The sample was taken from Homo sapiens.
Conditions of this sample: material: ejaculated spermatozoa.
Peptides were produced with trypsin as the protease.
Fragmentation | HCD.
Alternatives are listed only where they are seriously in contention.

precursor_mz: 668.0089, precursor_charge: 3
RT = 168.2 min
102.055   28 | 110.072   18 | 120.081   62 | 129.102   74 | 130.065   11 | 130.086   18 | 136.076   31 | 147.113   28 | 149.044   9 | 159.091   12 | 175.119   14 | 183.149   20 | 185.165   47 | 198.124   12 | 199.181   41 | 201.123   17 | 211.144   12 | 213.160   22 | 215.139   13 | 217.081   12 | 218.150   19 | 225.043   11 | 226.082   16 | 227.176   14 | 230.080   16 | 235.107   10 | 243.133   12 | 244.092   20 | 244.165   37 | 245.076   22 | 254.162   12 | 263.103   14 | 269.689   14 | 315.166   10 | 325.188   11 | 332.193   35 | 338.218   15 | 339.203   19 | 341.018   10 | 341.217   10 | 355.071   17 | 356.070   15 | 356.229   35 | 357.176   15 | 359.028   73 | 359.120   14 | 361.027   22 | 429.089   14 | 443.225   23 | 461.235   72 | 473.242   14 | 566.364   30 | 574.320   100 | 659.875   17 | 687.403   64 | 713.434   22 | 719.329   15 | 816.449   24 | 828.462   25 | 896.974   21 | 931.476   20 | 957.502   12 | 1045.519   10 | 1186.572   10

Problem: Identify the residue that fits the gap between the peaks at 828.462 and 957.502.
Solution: The two peaks differ by 129.040; this matches glutamate (E), residue mass 129.043.

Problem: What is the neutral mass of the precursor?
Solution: In daltons, 2001.005, from (m/z − 1.00728) × 3.

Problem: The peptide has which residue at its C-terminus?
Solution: Residue: lysine (K).

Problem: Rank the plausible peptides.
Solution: KINPIFDENDELIENAK
Posterior probability: 99%
Not ruled out: nothing close

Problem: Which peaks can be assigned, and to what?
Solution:
147.11  y1
218.15  y2
332.19  y3
461.24  y4
574.32  y5
687.40  y6
816.45  y7
931.48  y8
1045.52  y9
356.23  b3
566.36  b5
713.43  b6
828.46  b7
957.50  b8
1186.57  b10
129.10  y1-H2O
130.09  y1-NH3
201.12  y2-NH3
315.17  y3-NH3
443.23  y4-H2O
338.22  b3-H2O
339.20  b3-NH3
183.15  internal PI-CO
199.18  internal LI-CO
211.14  internal PI
215.14  internal EL-CO
217.08  internal DE-CO
226.08  internal EN-H2O
227.18  internal LI
235.11  internal FD-CO
243.13  internal EL
244.09  internal EN
245.08  internal DE
263.10  internal FD
325.19  internal INP
357.18  internal IEN
359.12  internal DEN
473.24  internal PIFD
102.06  imm(E)
120.08  imm(F)